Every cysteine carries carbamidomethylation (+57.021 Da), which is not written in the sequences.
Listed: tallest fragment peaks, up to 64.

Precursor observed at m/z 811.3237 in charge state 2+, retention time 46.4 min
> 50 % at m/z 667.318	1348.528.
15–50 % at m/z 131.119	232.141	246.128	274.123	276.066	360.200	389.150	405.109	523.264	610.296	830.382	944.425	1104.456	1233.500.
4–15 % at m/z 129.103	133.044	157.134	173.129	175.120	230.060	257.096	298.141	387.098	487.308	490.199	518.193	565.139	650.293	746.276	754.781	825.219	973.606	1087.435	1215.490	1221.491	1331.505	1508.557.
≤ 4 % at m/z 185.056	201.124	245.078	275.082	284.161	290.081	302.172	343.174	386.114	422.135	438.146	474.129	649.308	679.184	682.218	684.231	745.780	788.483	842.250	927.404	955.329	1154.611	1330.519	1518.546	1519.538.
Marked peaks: immonium C(cam) at 133.044 | y1 at 175.120 | y2 at 232.141 | int DE at 245.078 | a2 at 246.128 | b2 at 274.123 | int CN at 275.082 | int CD at 276.066 | int EC at 290.081 | y3-NH3 at 343.174 | y3 at 360.200 | int CDE-H2O at 387.098 | b3 at 389.150 | int CDE at 405.109 | int CNY at 438.146 | a4 at 490.199 | b4 at 518.193 | y4 at 523.264 | int CDEC at 565.139 | y5 at 610.296 | y6-H2O at 649.308 | y6-NH3 at 650.293 | y6 at 667.318 | y12-H2O++ at 745.780 | y12-NH3++ at 746.276 | y12++ at 754.781 | y7 at 830.382 | y8-NH3 at 927.404 | y8 at 944.425 | b7 at 955.329 | y9-NH3 at 1087.435 | y9 at 1104.456 | y10-H2O at 1215.490 | y10 at 1233.500 | y11-H2O at 1330.519 | y11-NH3 at 1331.505 | y11 at 1348.528 | y12 at 1508.557
Likeliest peptide: ICDECNYGSYQGR
Estimated confidence: 99%
Also possible: -
Modifications: only the fixed ones; Explained intensity: 83%; Cleavages seen: 12 of 12; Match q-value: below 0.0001; Protein: PHD finger-like domain-containing protein 5A (PHF5A, Q7RTV0); Organism: Homo sapiens

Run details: The biological source of the sample is Homo sapiens. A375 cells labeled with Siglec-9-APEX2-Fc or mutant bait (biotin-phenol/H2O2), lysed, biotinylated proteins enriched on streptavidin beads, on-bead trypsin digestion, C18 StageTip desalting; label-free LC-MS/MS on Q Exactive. Sample conditions: strain: A375 melanoma cell line; material: cells; extract: streptavidin enrichment of biotinylated proteins. Protease used: trypsin. The measurements used Q Exactive as the mass spectrometer and HCD for fragmentation.